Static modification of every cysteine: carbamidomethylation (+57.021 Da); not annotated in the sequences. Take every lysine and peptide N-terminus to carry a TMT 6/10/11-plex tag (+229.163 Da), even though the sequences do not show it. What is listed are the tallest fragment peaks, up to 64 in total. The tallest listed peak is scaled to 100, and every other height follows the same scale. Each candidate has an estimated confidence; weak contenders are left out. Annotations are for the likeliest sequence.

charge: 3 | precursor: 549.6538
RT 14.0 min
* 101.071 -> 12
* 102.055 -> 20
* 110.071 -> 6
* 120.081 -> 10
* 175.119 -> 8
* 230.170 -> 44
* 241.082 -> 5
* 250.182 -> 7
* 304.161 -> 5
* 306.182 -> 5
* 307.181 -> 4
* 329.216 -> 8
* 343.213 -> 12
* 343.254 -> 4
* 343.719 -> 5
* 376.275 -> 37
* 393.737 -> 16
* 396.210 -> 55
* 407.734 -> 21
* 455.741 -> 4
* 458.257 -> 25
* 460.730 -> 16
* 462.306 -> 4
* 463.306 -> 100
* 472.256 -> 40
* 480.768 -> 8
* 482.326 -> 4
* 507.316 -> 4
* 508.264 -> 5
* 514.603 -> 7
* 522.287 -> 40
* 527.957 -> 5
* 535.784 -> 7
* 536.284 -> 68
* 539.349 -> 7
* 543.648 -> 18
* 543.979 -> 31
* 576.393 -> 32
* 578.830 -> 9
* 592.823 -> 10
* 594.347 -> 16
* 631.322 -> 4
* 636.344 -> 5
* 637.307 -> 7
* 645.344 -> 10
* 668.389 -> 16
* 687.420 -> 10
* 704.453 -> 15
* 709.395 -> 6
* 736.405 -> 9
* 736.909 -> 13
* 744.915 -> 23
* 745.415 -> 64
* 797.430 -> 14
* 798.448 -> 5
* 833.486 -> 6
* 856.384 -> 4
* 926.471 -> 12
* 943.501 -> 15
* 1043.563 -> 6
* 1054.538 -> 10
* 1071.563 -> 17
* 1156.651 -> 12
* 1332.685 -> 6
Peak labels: 376.275 is y1 | 463.306 is y2 | 576.393 is y3 | 704.453 is y4 | 833.486 is y5 | 343.254 is b1 | 250.182 is b2^2+ | 343.213 is b4^2+ | 407.734 is b5^2+ | 943.501 is b6 | 472.256 is b6^2+ | 1071.563 is b7 | 536.284 is b7^2+ | 592.823 is b8^2+ | 636.344 is b9^2+ | 687.420 is y4-17 | 343.719 is y4-18^2+ | 482.326 is b2-17 | 539.349 is b3-17 | 668.389 is b4-17 | 797.430 is b5-17 | 926.471 is b6-17 | 1054.538 is b7-17 | 1043.563 is a7 | 543.648 is prec-18^3+ | 543.979 is prec-17^3+ | 101.071 is immonium Q | 102.055 is immonium E | 230.170 is cleaved tag
First choice: LRGEEEQISK 0.99
Mods: only the fixed ones
Cleavages seen: 8 of 9
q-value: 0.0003
Source protein: Kinectin (KTN1, Q90631)
Residues whose order the peaks leave open: G3-E4

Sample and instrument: Sampled organism(s): Gallus gallus. Experimental condition: strain: specific-pathogen-free chicken; material: bursa of Fabricius; fraction: 5. Enzymatic digestion was performed using trypsin. Mass spectrometer Q Exactive Plus, fragmentation HCD.